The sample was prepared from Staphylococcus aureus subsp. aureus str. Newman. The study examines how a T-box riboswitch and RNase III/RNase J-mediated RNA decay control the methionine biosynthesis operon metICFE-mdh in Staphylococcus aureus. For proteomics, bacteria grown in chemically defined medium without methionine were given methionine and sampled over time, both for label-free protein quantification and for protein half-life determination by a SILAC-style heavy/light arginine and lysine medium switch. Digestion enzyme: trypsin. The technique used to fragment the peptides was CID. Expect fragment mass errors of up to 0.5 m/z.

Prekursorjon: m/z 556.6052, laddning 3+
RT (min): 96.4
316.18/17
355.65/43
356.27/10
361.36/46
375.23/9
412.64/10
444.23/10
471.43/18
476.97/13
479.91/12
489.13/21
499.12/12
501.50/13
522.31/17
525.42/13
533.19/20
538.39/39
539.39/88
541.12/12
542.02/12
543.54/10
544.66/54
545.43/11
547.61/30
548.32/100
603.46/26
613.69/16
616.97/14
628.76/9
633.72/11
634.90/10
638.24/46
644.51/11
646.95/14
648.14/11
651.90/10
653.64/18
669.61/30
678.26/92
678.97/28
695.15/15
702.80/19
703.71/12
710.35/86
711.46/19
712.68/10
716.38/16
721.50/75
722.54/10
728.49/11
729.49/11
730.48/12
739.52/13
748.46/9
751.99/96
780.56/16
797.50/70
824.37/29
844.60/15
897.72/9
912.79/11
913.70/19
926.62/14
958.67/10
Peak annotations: 355.65 y6^2; 412.64 y7^2; 476.97 y8^2; 479.91 b8^2; 499.12 y4; 533.19 y9^2; 603.46 b5; 646.95 y11^2; 710.35 y6; 716.38 b6; 824.37 y7; 844.60 b7
Possible identities:
- VFELNIQNPNVDEH - 99%
PTMs: none
Error: -0.8 ppm
Intensity explained: 18%
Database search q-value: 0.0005
Protein: Uncharacterized protein (NWMN_1072, A0A0H3K890)
Position in protein: 64-77
Organism: Staphylococcus aureus
Residues the ladder does not order: V1-E3, L4-N5, P9-N10, V11-H14